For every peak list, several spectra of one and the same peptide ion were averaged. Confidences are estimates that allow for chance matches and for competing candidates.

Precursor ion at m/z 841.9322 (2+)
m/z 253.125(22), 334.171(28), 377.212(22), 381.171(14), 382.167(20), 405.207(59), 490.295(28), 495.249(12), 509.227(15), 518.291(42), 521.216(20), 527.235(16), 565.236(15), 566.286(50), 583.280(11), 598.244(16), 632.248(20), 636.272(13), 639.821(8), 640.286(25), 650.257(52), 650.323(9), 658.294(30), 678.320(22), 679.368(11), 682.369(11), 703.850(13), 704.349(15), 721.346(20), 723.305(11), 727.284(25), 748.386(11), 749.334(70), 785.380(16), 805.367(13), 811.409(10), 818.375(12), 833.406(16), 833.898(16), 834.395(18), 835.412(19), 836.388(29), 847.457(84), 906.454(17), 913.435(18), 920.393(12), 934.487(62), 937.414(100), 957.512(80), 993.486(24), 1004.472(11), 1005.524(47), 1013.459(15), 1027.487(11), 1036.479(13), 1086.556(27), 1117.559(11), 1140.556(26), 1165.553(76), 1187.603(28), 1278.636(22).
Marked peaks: [(253.13, "y2"), (334.17, "b3"), (377.21, "a4"), (382.17, "y3"), (405.21, "b4"), (490.30, "a5"), (495.25, "y4"), (518.29, "b5"), (566.29, "y5"), (583.28, "y11²⁺"), (639.82, "y12²⁺"), (650.32, "a6"), (678.32, "b6"), (679.37, "y6"), (703.85, "y14²⁺"), (704.35, "y14²⁺ 13C"), (785.38, "y15²⁺"), (818.38, "b8-H2O"), (833.41, "precursor-NH3²⁺"), (833.90, "precursor-NH3²⁺ 13C"), (834.40, "precursor-NH3²⁺ 13C2"), (836.39, "b8"), (847.46, "y8"), (934.49, "y9"), (1004.47, "b10"), (1005.52, "y10"), (1117.56, "b11"), (1165.55, "y11"), (1278.64, "y12")]
Rank 1: LYGAIC[Carbamidomethyl]ASPAIALEPH (0.99)
Mods: carbamidomethylation on C6
Elemental formula: C76H119N19O22S
Calculated monoisotopic mass: 1681.8498 Da
Order taken from the database: P9-A10, P15-H16

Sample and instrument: Origin (species): Zea mays. For these spectra the fragmentation method was CID.